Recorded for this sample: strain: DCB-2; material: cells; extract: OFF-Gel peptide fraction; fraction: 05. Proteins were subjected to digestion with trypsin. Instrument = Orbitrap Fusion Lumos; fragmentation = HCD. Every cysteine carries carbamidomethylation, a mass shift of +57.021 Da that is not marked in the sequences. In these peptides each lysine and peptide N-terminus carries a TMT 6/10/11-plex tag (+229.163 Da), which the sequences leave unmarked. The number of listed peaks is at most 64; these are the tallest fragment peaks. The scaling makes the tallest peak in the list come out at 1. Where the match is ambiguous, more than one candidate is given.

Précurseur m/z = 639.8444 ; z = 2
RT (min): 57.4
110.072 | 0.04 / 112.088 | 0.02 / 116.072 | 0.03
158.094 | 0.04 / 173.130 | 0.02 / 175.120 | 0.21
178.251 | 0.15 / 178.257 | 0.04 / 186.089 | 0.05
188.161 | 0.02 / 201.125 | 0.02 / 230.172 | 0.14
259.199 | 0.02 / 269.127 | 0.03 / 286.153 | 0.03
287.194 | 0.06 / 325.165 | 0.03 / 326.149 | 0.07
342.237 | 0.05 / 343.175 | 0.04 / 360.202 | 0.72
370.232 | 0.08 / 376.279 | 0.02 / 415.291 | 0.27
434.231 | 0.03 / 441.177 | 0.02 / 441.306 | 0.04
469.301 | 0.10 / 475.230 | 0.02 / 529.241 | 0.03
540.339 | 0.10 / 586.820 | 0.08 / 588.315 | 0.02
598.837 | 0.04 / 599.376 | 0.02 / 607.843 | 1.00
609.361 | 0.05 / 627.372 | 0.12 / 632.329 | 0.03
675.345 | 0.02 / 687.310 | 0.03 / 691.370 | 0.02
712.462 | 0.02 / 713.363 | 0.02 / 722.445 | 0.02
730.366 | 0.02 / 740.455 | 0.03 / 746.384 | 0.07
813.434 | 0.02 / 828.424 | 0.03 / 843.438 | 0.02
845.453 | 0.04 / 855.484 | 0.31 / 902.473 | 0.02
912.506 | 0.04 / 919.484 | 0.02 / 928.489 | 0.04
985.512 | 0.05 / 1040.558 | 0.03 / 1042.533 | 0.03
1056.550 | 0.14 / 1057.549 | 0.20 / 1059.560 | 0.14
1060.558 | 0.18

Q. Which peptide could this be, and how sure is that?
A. GM[+15.9949]VASLDGQR (prob. 99%)

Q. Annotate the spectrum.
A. R-NH3 immonium 112.088, y1-NH3 158.094, y1 175.120, whole tag 230.172, a1 259.199, y2-NH3 286.153, b1 287.194, y3-NH3 343.175, y3 360.202, b2-CH4SO 370.232, b2 434.231, b3-CH4SO 469.301, y4 475.230, b4-CH4SO 540.339, y5 588.315, p-CH4SO 2+ 607.843, b5-CH4SO 627.372, y6 675.345, b5 691.370, b6-CH4SO 740.455, y7 746.384, y8-NH3 828.424, y8 845.453, b7-CH4SO 855.484, b8-CH4SO 912.506, b7 919.484, y9-CH4SO 928.489

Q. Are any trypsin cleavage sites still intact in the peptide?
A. Zero.

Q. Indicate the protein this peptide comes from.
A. Porphobilinogen deaminase (hemC, B8G2M2), residues 259 to 268.